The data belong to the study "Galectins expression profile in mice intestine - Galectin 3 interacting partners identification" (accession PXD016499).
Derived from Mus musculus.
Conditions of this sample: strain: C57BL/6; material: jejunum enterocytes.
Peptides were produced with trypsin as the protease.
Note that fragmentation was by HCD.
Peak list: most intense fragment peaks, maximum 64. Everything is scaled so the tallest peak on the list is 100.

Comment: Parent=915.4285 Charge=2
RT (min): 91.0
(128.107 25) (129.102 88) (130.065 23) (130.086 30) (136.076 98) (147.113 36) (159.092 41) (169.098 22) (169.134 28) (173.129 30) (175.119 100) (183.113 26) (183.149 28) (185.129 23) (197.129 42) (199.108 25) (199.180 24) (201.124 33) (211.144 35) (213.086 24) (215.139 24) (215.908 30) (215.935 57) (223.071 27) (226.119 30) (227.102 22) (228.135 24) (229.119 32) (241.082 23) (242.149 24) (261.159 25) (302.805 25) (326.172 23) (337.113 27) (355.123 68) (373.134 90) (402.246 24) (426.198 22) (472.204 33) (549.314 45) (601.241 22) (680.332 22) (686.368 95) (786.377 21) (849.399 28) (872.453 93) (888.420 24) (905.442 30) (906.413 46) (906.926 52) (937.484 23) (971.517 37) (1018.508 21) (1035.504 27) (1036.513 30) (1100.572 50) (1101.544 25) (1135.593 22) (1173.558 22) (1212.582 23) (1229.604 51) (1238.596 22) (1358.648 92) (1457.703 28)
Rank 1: (ac)-ESNVEEEVWHFLRN 85%
Modified residues: acetylation on the N-terminus
Calculated monoisotopic mass: 1828.8380 Da
Explained intensity: 42%
Bond coverage: 11 of 13
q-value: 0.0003
Species: Mus musculus
Observed mass: 1828.842 Da
Residues the ladder does not order: E1-S2, L12-R13
Fragment assignments:
686.368 y5
872.453 y6
1358.648 y10
373.134 b3
355.123 b3-18
1229.604 y9
1100.572 y8
906.413 prec-18^2
549.314 y4
159.092 immonium W
971.517 y7
201.124 VE-28 internal
472.204 b4
229.119 VE internal
849.399 b13^2
1457.703 y11
261.159 FL internal
402.246 y3
1212.582 y9-17
241.082 b2-18
601.241 b5
786.377 y12^2